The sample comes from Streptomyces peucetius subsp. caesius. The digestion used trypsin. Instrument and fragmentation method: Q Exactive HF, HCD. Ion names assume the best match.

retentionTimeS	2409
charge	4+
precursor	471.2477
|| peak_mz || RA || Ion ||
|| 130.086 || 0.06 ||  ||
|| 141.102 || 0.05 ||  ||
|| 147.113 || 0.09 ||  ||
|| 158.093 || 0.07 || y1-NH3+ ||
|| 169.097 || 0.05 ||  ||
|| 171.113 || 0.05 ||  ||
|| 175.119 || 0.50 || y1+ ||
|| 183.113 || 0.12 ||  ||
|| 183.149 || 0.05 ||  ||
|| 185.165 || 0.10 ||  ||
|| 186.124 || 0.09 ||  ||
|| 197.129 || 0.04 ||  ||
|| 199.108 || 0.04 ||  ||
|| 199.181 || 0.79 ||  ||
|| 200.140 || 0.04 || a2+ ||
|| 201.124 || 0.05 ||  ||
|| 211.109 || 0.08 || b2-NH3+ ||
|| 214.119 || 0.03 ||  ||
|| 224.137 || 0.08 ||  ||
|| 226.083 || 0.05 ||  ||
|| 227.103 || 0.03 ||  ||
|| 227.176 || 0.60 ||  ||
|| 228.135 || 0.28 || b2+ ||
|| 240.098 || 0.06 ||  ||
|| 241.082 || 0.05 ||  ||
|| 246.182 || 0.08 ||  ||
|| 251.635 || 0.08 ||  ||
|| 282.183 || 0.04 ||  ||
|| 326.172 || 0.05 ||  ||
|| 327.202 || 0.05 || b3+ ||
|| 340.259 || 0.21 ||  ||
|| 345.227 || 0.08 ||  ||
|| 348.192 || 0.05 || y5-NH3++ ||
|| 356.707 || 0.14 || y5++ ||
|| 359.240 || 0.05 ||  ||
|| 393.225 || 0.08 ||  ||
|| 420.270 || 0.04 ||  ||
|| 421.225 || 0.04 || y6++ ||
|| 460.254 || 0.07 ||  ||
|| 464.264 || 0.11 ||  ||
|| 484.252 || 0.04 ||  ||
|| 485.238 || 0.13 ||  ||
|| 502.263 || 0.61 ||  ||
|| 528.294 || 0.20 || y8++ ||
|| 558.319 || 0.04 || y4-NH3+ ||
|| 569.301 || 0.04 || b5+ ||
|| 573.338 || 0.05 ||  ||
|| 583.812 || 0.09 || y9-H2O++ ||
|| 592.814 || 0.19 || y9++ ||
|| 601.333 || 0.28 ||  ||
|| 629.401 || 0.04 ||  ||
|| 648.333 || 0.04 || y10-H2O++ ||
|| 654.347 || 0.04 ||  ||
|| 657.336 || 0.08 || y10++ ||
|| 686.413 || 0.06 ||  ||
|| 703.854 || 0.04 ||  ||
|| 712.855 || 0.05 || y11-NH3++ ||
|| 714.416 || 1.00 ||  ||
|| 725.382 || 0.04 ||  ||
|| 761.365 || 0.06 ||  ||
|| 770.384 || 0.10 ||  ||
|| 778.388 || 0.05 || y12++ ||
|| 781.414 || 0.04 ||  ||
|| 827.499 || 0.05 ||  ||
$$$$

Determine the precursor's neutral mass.
It is 1880.962 Da, since (m/z − 1.00728) × 4 gives that value.

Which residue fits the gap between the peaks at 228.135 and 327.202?
The separation is 99.067, consistent with valine (V) at residue mass 99.068.

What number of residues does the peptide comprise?
Residue count: 15.

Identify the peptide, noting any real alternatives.
LNVNQEELTEHLMRR
Estimated probability: 99%
Another precursor seems to contribute: IILVPTER (2+, m/z 470.80): b2+ 227.18, b3+ 340.26, y4+ 502.26, y5+ 601.33, y6+ 714.42, y7+ 827.50